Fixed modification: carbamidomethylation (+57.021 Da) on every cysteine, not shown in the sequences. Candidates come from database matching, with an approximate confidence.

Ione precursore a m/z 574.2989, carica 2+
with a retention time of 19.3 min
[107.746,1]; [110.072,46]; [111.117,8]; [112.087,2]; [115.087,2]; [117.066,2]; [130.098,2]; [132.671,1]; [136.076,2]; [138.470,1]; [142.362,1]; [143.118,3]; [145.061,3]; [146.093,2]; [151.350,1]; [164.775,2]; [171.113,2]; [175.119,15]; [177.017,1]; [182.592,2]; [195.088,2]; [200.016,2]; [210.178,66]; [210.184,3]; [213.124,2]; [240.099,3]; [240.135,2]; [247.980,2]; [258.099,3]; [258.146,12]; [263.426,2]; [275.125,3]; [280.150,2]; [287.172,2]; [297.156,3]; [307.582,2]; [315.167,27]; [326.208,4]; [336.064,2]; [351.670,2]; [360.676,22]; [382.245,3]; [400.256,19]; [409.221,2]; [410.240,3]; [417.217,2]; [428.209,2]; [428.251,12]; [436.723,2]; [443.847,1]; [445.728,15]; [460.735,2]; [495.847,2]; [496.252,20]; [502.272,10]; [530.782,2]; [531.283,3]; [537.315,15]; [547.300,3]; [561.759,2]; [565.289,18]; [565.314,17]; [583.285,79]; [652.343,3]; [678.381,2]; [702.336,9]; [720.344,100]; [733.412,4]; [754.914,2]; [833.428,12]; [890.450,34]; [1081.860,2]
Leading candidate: SGLGLHSSFSR
Certainty: 99%
Modifications: none; Elemental formula: C49H78N16O16; Cleavages seen: 9 of 10; Protein: Zinc finger and BTB domain-containing protein 5 (ZBTB5, O15062); Protein positions: 509-519; Species: Homo sapiens
Assignments:
ion	m/z
y6+	720.344
y5+	583.285
imm(H)	110.072
y8+	890.450
b4+	315.167
y6++	360.676
y4+	496.252
a5+	400.256
parent-H2O++	565.289
b6+	565.314
y8++	445.728
a6+	537.315
y1+	175.119
b5+	428.251
y7+	833.428
b3+	258.146
y9++	502.272
y6-H2O+	702.336
b6-H2O+	547.300
b4-H2O+	297.156
int(GL-CO)	143.118
b7+	652.343
b2+	145.061
b5-H2O+	410.240
imm(R-NH3)	112.087
y6-H2O++	351.670
y8-H2O++	436.723
int(GL)	171.113
y3+	409.221
b3-H2O+	240.135
a2+	117.066
y10++	530.782
y7++	417.217
a4+	287.172

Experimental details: Biological source: Homo sapiens. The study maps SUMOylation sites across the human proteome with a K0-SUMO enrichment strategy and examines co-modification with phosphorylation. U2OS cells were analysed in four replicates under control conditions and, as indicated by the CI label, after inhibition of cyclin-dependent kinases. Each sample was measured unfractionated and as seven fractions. The sample: strain: U2OS; material: cells; extract: SUMO-modified peptides enriched; method: Q Exactive HF, fractionated; fraction: fraction 5. The protein sample was treated with trypsin for digestion. Note that fragmentation was by HCD.